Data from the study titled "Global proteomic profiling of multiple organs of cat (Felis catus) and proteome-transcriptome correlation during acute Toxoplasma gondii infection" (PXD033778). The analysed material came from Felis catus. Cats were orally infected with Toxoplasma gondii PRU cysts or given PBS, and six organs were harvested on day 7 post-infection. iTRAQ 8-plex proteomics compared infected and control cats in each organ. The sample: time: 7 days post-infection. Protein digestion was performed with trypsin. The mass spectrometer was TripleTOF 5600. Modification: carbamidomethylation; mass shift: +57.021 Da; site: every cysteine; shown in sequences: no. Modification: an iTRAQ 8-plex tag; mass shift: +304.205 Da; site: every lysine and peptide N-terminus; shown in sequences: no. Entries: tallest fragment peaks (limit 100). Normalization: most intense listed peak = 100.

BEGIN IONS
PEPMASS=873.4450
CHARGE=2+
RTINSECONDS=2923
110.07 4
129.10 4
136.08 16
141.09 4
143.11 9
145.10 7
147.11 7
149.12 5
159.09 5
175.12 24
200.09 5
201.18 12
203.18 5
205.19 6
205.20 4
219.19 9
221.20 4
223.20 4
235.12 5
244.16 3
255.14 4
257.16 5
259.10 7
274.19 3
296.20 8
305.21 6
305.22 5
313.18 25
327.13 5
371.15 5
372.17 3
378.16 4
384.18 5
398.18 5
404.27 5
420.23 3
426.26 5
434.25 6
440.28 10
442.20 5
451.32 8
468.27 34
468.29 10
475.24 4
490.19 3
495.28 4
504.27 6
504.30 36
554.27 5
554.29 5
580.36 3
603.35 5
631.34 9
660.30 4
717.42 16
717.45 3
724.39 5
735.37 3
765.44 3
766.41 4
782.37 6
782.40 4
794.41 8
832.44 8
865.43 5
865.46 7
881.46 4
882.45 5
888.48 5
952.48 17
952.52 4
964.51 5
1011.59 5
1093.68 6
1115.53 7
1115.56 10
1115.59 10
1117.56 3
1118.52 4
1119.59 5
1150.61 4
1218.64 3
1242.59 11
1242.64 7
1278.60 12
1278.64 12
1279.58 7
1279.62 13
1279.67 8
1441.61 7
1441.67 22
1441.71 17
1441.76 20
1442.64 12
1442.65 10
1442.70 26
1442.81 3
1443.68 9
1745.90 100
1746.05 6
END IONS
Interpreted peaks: 1745.90 [precursor]; 504.30 [y4]; 468.27 [b1]; 175.12 [y1]; 952.48 [y8]; 136.08 [imm(Y)]; 1278.64 [y10]; 1242.59 [b7]; 440.28 [a1]; 1115.56 [y9]; 631.34 [b2]; 794.41 [b3]; 865.43 [b4]; 603.35 [a2]; 964.51 [b5]; 257.16 [y2-17]; 782.40 [y6]; 881.46 [y7]; 766.41 [a3]; 274.19 [y2]
Candidates, best first:
1) YYYAVYDMVVR [99%]
Formula: C76[13C]7H120N17[15N]O21S
Calculated mass: 1744.8801 Da
Matched intensity: 37%
Bond coverage: 8 of 10
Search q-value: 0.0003
Protein match: Laminin subunit beta 1 (LAMB1, A0ABI7X5Y1)
Position in protein: 258-268
Precursor neutral mass: 1744.875 Da
Order taken from the database: Y6-D7, M8-V9